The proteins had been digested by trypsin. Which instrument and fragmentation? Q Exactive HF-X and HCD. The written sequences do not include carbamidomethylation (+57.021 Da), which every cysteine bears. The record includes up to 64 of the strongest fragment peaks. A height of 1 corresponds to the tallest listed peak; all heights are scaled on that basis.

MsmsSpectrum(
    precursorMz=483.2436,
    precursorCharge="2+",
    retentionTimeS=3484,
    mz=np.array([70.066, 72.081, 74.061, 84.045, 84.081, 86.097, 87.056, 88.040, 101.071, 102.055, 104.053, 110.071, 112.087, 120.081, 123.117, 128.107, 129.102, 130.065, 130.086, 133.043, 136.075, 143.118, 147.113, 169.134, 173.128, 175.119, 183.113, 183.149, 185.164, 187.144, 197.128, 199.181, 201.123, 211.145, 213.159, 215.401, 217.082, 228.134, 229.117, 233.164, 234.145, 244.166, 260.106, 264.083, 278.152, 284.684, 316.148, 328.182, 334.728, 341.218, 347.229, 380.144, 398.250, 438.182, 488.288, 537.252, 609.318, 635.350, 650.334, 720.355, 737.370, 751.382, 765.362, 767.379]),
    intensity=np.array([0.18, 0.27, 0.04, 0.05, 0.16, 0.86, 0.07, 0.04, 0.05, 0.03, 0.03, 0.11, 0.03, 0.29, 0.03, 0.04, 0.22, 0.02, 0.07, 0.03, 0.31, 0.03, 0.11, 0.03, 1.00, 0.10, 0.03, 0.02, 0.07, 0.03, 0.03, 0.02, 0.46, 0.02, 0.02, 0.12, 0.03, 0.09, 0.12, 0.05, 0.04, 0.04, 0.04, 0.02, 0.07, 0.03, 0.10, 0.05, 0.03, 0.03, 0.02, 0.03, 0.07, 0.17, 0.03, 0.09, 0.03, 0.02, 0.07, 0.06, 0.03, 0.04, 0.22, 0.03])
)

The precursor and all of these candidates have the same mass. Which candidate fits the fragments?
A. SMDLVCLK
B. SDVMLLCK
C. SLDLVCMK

SLDLVCMK (C).

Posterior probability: 0.99
Peak annotations:
ion	m/z
immonium V	72.081
immonium K-NH3	84.081
immonium L/I	86.097
immonium D	88.040
immonium M	104.053
y1-H2O	129.102
y1-NH3	130.086
immonium C(cam)	133.043
y1	147.113
a2	173.128
b2-H2O	183.113
int(LV-CO)	185.164
b2	201.123
int(LV)	213.159
int(LD)	229.117
int(VC)	260.106
y2	278.152
b3	316.148
y3	438.182
y4	537.252
y5	650.334
y6	765.362